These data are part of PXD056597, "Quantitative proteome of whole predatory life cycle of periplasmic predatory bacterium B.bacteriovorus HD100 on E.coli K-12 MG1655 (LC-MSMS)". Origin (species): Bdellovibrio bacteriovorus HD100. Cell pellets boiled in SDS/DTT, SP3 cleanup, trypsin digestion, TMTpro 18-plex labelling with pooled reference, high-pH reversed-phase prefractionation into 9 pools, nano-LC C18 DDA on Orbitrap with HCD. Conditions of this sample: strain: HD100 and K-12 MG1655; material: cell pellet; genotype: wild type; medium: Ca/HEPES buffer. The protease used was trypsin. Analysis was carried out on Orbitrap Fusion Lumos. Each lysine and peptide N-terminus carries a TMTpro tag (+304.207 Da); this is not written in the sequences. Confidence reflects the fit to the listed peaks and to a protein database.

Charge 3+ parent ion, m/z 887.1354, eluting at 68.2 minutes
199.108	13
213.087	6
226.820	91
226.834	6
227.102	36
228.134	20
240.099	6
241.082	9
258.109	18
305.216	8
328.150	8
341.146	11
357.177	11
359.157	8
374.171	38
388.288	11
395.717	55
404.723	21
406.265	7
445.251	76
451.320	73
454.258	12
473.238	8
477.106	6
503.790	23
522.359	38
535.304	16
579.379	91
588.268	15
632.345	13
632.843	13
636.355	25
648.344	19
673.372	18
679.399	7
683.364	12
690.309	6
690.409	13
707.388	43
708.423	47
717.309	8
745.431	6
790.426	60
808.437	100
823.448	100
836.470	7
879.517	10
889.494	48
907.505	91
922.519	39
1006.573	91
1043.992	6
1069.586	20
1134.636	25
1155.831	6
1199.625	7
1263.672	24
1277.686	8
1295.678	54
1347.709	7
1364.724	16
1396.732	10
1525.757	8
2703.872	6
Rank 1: TETATVVQETPEFVDEGAK
Confidence in the match: confident
Formula: C104[13C]14H189N23[15N]4O41
Calculated mass: 2658.3885 Da
Cleavages seen: 17 of 18
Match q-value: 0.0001
Protein: Uncharacterized protein (Bd0214, Q6MR82)
Residues: 121-139
Protein's organism: Bdellovibrio bacteriovorus
Stretches of unproven order: P11-E12
Peak labels: y5 (823.45) | b5 (808.44) | y3 (579.38) | b7 (1006.57) | b6 (907.51) | y1 (451.32) | b5-H2O (790.43) | y9 (1295.68) | b6-H2O (889.49) | y4 (708.42) | b4 (707.39) | y6 (922.52) | y2 (522.36) | int PEF (374.17) | int PE (227.10) | b8 (1134.64) | b3 (636.36) | b9 (1263.67) | y7 (1069.59) | int VQ (228.13) | y9^2+ (648.34) | int QE (258.11) | b10 (1364.72) | b2 (535.30) | int PEFVD (588.27) | y4-H2O (690.41) | int TP (199.11) | int QET-H2O (341.15) | int VQE (357.18) | y10 (1396.73) | int PEFV (473.24) | y11 (1525.76) | int QET (359.16) | cleaved tag (305.22) | int PEFVDE (717.31) | int ETP (328.15) | a4 (679.40) | b1 (406.27) | int QE-H2O (240.10)